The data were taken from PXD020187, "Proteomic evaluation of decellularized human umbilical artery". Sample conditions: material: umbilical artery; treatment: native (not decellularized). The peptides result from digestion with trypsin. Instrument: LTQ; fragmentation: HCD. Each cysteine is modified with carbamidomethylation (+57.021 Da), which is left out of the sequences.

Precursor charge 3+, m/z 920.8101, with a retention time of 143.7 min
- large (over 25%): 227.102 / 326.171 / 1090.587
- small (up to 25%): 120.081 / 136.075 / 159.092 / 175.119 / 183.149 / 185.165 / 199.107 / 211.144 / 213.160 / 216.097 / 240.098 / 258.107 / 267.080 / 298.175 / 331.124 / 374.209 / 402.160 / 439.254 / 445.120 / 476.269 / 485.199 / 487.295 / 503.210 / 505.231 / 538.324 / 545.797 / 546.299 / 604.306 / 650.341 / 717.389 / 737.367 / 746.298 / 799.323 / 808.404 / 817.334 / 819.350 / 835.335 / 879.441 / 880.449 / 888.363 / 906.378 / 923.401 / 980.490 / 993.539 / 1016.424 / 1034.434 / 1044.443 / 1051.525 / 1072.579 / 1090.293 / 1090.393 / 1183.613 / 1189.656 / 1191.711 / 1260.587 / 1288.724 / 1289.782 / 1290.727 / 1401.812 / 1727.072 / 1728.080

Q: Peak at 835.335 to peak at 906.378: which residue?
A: A difference of 71.043 is observed; it matches alanine (A), residue mass 71.037.

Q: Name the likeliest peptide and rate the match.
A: SQDATSSSAAQPEVIVVPLYLVNTDR
Probability correct: 0.99

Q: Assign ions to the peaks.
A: 1090.587 -> y9; 227.102 -> PE internal; 326.171 -> PEV internal; 1189.656 -> y10; 1288.724 -> y11; 880.449 -> y7; 1034.434 -> b11; 216.097 -> b2; 331.124 -> b3; 175.119 -> y1; 439.254 -> PEVI internal; 199.107 -> PE-CO internal; 1401.812 -> y12; 211.144 -> PL internal; 1072.579 -> y9-H2O; 374.209 -> PLY internal; 183.149 -> PL-CO internal; 136.075 -> imm(Y); 993.539 -> y8; 717.389 -> y6; 604.306 -> y5; 1016.424 -> b11-H2O; 402.160 -> b4; 503.210 -> b5; 505.231 -> y4; 538.324 -> PEVIV internal; 213.160 -> VI internal; 817.334 -> b9-H2O; 906.378 -> b10; 185.165 -> VI-CO internal; 888.363 -> b10-H2O; 546.299 -> y9++ isotope; 545.797 -> y9++; 485.199 -> b5-H2O; 746.298 -> b8-H2O; 835.335 -> b9

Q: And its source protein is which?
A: Sorbin and SH3 domain-containing protein 1 (SORBS1, Q9BX66), residues 146 to 171.